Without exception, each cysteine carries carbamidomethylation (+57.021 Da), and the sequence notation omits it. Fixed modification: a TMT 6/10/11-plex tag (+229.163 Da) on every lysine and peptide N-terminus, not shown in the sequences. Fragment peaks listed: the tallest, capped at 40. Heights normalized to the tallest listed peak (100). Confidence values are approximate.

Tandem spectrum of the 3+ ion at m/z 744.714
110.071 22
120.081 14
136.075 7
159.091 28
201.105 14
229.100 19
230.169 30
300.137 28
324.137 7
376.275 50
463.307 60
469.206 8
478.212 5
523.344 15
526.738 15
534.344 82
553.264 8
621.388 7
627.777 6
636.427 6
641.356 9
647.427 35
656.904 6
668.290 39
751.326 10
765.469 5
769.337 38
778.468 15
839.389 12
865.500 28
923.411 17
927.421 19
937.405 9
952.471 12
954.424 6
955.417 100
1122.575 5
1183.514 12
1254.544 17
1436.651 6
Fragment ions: [(376.28, "y1"), (463.31, "y2"), (534.34, "y3"), (647.43, "y4"), (778.47, "y5"), (865.50, "y6"), (553.26, "b2"), (668.29, "b3"), (769.34, "b4"), (955.42, "b5"), (1183.51, "b7"), (1254.54, "b8"), (751.33, "b4-H2O"), (937.41, "b5-H2O"), (1436.65, "b10-H2O"), (927.42, "a5"), (201.11, "int. PM-CO"), (229.10, "int. PM"), (300.14, "int. PMA"), (136.08, "immonium Y"), (159.09, "immonium W"), (230.17, "intact tag")]
Peptide: YCN[Deamidated]TWPMAISMLASK - 99%
Bonds covered: 12 of 14
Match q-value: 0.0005
Residues whose order the peaks leave open: Y1-C2, P6-M7

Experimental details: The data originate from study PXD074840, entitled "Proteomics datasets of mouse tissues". The analysed material came from Mus musculus. The sample: strain: C57BL/6N; sex: male and female mixed in TMT set. The proteins underwent trypsin digestion. These are HCD spectra acquired on Orbitrap Exploris 240.